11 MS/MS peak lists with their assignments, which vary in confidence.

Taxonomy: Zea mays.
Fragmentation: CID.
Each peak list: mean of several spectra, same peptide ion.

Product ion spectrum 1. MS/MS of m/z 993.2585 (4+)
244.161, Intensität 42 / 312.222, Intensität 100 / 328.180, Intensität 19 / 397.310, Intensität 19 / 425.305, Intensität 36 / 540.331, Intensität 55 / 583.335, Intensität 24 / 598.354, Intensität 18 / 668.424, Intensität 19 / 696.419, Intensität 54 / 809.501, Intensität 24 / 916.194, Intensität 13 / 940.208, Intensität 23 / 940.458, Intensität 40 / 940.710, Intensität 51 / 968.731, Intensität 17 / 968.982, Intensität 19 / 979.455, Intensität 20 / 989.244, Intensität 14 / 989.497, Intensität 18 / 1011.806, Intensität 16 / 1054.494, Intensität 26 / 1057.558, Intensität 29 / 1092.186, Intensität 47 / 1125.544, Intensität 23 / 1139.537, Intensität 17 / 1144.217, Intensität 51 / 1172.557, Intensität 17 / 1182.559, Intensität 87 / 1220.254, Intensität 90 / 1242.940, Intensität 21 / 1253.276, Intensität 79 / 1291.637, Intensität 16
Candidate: VLVLDGVIQVTERDEC(+57.02)AYQEMITHLPLC(+57.02)SIKDPK (confidence 0.90)
Matched intensity: 83%
Peak identities: y2 = 244.16, b3 = 312.22, int. VLD = 328.18, a4 = 397.31, b4 = 425.31, b5 = 540.33, y5-NH3 = 583.34, a7 = 668.42, b7 = 696.42, b8 = 809.50, y32⁴⁺ = 940.21, y32⁴⁺+i = 940.46, y32⁴⁺+2i = 940.71, y25³⁺ = 1011.81, y26³⁺ = 1054.49, y9 = 1057.56, y27³⁺ = 1092.19, y29³⁺ = 1144.22, y30³⁺ = 1182.56, y31³⁺ = 1220.25, b32³⁺ = 1242.94, y32³⁺ = 1253.28

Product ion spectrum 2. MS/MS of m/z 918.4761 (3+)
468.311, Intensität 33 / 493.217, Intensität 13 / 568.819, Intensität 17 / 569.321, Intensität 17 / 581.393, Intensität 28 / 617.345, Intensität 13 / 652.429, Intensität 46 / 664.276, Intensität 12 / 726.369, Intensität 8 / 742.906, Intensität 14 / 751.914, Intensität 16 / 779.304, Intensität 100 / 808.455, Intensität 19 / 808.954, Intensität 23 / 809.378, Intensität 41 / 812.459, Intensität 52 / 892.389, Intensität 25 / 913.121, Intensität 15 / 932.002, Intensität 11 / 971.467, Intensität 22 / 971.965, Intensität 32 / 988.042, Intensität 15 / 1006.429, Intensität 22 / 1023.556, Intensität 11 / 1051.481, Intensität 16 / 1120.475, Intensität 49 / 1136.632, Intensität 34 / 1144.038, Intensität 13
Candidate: VVLGVLAC(+57.02)PNLPLSSINNIN(+0.98)GNSSGDK (confidence 0.90)
Matched intensity: 75%
Peak identities: b5 = 468.31, y5 = 493.22, b6 = 581.39, b7 = 652.43, y7 = 664.28, y8 = 779.30, y16²⁺ = 809.38, b8 = 812.46, y9 = 892.39, y19²⁺ = 971.47, y19²⁺+i = 971.97, y10 = 1006.43, b10 = 1023.56, y20²⁺ = 1051.48, y11 = 1120.48, b11 = 1136.63

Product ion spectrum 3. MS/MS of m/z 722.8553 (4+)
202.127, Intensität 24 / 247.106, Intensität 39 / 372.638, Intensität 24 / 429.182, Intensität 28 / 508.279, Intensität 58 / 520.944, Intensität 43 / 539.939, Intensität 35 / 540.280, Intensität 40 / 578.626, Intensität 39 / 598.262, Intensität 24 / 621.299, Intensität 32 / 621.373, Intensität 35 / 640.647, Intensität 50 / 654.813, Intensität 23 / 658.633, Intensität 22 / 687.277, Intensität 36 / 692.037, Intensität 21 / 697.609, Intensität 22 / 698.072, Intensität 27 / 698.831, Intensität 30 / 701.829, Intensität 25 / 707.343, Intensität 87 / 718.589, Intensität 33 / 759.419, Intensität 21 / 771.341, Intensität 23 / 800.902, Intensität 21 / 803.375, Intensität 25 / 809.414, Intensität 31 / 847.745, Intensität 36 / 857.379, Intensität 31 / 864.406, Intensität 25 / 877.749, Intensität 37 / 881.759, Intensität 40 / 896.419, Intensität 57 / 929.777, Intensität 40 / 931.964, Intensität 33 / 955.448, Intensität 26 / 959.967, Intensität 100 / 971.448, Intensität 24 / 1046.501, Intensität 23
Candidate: VM(+15.99)THDSIGLGEDGPTHQPIEHLVSFR (confidence 0.90)
Matched intensity: 49%
Peak identities: b2 = 247.11, b8²⁺ = 429.18, y4 = 508.28, y13³⁺ = 520.94, y14³⁺ = 539.94, y9-H2O²⁺ = 540.28, y16³⁺ = 621.30, y5 = 621.37, b6 = 687.28, y25⁴⁺ = 698.07, precursor-NH3⁴⁺ = 718.59, y14-NH3²⁺ = 800.90, y14²⁺ = 809.41, y23³⁺ = 847.75, b8 = 857.38, b17²⁺ = 896.42, y17²⁺ = 959.97

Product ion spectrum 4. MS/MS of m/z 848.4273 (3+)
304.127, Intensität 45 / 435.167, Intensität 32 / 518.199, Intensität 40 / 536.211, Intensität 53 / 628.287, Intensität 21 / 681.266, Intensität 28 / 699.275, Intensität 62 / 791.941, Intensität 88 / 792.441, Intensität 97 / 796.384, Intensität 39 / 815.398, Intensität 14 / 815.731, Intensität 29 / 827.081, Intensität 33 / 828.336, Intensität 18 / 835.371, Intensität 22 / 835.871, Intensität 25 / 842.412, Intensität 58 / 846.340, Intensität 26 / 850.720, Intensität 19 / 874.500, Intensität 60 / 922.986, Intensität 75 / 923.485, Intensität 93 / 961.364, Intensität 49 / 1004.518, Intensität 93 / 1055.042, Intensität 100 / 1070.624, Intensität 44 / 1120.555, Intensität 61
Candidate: VGM(+15.99)MTYFDPETGKPVPVTVVGFR (confidence 0.85)
Matched intensity: 97%
Peak identities: b3 = 304.13, b4 = 435.17, b5-H2O = 518.20, b5 = 536.21, b6-H2O = 681.27, b6 = 699.28, y15²⁺ = 791.94, y15²⁺+i = 792.44, y21³⁺ = 796.38, y22³⁺ = 815.40, y22³⁺+i = 815.73, precursor-CH4SO³⁺ = 827.08, b7-H2O = 828.34, b15²⁺ = 835.37, b15²⁺+i = 835.87, precursor-H2O³⁺ = 842.41, b7 = 846.34, y8 = 874.50, y17²⁺ = 922.99, y17²⁺+i = 923.49, b8 = 961.36, y18²⁺ = 1004.52, y19²⁺ = 1055.04, y10 = 1070.62, y20²⁺ = 1120.56

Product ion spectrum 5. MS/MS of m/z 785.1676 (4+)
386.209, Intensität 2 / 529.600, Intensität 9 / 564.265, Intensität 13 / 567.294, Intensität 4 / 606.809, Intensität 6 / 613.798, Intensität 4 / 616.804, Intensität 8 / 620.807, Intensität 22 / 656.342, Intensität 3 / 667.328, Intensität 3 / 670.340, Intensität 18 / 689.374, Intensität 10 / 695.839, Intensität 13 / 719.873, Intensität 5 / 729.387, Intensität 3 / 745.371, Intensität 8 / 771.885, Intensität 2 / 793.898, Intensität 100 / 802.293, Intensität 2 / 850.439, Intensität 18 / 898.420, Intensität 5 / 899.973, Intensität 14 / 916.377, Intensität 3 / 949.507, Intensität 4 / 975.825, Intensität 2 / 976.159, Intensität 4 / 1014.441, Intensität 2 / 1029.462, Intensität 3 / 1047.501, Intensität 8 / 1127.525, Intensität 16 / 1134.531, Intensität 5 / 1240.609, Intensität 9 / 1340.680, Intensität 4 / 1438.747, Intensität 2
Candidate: VILC(+57.02)DKPDADIVVLPVGTPVTMDFRPNR (confidence 0.90)
Matched intensity: 86%
Peak identities: y3 = 386.21, y14³⁺ = 529.60, b10²⁺ = 564.27, y15³⁺ = 567.29, y10²⁺ = 616.80, b11²⁺ = 620.81, y11²⁺ = 667.33, b12²⁺ = 670.34, y5 = 689.37, y12²⁺ = 695.84, b13²⁺ = 719.87, b6 = 729.39, y13²⁺ = 745.37, y14²⁺ = 793.90, y15²⁺ = 850.44, y16²⁺ = 899.97, y17²⁺ = 949.51, y26³⁺ = 975.83, y26³⁺+i = 976.16, b10 = 1127.53, b11 = 1240.61, b13 = 1438.75

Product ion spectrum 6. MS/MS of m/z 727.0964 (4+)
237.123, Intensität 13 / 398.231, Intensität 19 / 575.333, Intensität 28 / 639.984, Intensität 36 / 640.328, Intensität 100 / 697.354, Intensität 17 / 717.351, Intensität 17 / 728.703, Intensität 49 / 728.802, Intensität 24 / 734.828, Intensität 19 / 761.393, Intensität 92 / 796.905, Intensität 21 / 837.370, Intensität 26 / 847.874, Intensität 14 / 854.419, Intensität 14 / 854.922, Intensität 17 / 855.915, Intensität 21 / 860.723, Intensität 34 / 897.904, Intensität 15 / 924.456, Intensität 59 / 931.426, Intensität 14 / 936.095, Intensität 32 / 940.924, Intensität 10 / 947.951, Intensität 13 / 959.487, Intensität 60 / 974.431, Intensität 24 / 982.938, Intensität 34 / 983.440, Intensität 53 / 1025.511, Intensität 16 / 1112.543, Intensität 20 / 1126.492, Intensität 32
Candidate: VGGLAWATDDHSLHN(+0.98)AFSTYGEVLESK (confidence 0.90)
Matched intensity: 38%
Peak identities: b5 = 398.23, y5 = 575.33, y7 = 761.39, y8 = 924.46, y26³⁺ = 936.10, b18²⁺ = 940.92, b19-NH3²⁺ = 982.94, b19-NH3²⁺+i = 983.44, y9 = 1025.51, y10 = 1112.54

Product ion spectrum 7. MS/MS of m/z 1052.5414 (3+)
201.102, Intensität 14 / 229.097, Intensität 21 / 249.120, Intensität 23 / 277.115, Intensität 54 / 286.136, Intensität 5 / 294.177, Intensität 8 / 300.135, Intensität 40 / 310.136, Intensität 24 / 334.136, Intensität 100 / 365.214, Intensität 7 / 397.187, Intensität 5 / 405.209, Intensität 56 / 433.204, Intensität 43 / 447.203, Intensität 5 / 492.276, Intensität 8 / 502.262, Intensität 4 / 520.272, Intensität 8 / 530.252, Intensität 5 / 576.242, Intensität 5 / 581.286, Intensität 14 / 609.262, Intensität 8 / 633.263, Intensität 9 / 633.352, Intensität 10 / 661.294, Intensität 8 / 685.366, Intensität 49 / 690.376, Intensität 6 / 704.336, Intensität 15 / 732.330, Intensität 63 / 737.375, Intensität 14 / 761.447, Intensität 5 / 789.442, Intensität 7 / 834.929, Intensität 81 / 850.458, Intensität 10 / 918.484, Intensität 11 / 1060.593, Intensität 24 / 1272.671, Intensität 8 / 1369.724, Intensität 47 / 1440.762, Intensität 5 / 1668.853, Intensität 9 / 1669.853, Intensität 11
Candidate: WGSSAFQNMLVVPPGSGIVHQVNLEYLGR (confidence 0.60)
Peak identities: y17²⁺ = 918.48, y25²⁺ = 1369.72, y12 = 1440.76

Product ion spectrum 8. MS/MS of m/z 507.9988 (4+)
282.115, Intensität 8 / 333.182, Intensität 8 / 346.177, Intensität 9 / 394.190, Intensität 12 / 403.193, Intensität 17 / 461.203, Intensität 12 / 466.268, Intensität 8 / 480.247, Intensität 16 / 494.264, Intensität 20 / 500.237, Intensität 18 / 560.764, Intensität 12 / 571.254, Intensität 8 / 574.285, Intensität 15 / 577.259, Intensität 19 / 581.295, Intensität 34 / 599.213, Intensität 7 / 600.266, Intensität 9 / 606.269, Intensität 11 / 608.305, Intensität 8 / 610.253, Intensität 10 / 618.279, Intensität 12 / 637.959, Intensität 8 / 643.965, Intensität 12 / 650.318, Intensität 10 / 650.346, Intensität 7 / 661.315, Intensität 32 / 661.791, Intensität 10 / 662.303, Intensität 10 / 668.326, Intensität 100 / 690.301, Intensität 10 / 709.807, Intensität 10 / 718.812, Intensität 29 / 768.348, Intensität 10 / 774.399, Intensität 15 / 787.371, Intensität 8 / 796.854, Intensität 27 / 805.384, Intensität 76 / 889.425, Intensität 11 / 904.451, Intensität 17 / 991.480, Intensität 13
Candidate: VLSHGVGGSDESVHSTFASR (confidence 0.99)
Matched intensity: 77%
Peak identities: int. SHG = 282.12, y3 = 333.18, y7-H2O²⁺ = 394.19, y7²⁺ = 403.19, a5 = 466.27, y4 = 480.25, b5 = 494.26, y10²⁺ = 560.76, y17³⁺ = 577.26, y5 = 581.30, y18³⁺ = 606.27, y11²⁺ = 618.28, y19³⁺ = 643.97, y6-H2O = 650.32, b7 = 650.35, y12²⁺ = 661.79, y12²⁺+i = 662.30, y6 = 668.33, y13²⁺ = 690.30, y14-H2O²⁺ = 709.81, y14²⁺ = 718.81, y15²⁺ = 768.35, y7-H2O = 787.37, y16²⁺ = 796.85, y7 = 805.38, y8 = 904.45, y9 = 991.48

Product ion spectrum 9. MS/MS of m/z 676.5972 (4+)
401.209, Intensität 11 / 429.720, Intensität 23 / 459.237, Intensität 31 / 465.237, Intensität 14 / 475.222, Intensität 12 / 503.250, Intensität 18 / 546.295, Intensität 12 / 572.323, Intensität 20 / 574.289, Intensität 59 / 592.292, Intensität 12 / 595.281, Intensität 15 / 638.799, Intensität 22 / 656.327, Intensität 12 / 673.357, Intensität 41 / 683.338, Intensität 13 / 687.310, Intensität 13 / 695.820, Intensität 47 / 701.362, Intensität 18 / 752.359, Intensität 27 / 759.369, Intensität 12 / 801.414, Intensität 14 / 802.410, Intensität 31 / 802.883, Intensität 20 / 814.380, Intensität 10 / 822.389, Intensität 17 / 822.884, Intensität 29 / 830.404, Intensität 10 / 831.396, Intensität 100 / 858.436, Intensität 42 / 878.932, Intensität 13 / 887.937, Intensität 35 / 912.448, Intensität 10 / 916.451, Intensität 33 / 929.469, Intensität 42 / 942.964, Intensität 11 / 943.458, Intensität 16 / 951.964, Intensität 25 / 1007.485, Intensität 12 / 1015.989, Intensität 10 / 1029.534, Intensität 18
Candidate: VFQQAVQGALGTLNSC(+57.02)LNTELHFR (confidence 0.99)
Matched intensity: 90%
Peak identities: y3 = 459.24, int. FQQA = 475.22, b4 = 503.25, a5 = 546.30, y4 = 572.32, b5 = 574.29, y15³⁺ = 592.29, y9²⁺ = 595.28, y10²⁺ = 638.80, b6-NH3 = 656.33, b6 = 673.36, y11-NH3²⁺ = 687.31, y11²⁺ = 695.82, y5 = 701.36, y12²⁺ = 752.36, b7 = 801.41, y6 = 802.41, y13²⁺ = 802.88, y14-H2O²⁺ = 822.39, y14-NH3²⁺ = 822.88, y14²⁺ = 831.40, b8 = 858.44, y15-H2O²⁺ = 878.93, y15²⁺ = 887.94, b9-NH3 = 912.45, y7 = 916.45, b9 = 929.47, y17-H2O²⁺ = 942.96, y17-NH3²⁺ = 943.46, y17²⁺ = 951.96, y18-NH3²⁺ = 1007.49, y18²⁺ = 1015.99, y8 = 1029.53

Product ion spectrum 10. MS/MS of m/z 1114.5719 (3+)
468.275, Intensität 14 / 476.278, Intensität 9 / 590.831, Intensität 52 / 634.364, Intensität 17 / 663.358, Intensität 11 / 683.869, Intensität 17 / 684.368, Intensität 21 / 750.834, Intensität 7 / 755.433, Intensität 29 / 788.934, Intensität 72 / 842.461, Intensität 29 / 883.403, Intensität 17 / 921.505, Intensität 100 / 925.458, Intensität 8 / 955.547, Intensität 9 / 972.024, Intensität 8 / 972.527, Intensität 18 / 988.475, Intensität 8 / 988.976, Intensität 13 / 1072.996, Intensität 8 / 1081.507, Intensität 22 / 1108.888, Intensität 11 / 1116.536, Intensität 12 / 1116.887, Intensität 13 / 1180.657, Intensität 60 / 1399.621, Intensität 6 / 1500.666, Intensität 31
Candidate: VLSPAPSSDASSN(+0.98)NATPPAPLWPQLSPAGQAALK (confidence 0.45) or VLSPAPSSDASSNN(+0.98)ATPPAPLWPQLSPAGQAALK (confidence 0.45)
The site of the modification is ambiguous.
Peak identities, taking the likeliest candidate: b5 = 468.28, int. PPAPL = 476.28, y12²⁺ = 590.83, y13²⁺ = 683.87, y13²⁺+i = 684.37, y8 = 755.43, y15²⁺ = 788.93, y9 = 842.46, y18²⁺ = 921.51, b10 = 925.46, y10 = 955.55, y19²⁺ = 972.02, b12-H2O = 1081.51, precursor-NH3³⁺ = 1108.89, y12 = 1180.66, b15 = 1399.62, b16 = 1500.67

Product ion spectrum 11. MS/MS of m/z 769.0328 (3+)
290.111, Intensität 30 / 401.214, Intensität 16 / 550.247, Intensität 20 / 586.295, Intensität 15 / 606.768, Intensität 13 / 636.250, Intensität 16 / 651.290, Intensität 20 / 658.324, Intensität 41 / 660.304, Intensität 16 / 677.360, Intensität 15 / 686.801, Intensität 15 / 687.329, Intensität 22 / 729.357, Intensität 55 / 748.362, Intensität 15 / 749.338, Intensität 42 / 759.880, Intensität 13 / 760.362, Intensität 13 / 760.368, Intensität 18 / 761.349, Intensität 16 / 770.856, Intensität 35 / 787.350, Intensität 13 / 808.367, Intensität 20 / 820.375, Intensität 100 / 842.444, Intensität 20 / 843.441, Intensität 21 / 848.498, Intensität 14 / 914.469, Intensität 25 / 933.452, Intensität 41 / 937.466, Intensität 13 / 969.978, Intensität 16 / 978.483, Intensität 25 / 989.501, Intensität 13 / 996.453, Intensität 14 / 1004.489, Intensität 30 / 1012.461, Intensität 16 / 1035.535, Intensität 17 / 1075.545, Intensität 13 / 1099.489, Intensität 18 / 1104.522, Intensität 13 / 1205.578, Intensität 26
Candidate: WLTPNEDGVSMAALALMN(+0.98)QDK (confidence 0.60) or WLTPNEDGVSMAALALMNQ(+0.98)DK (confidence 0.25)
The site of the modification is ambiguous.
Peak identities, taking the likeliest candidate: int. SMA = 290.11, b3 = 401.21, y5 = 636.25, y6 = 749.34, y7 = 820.38, y8 = 933.45, y9 = 1004.49, b9 = 1012.46, y10 = 1075.55, b10 = 1099.49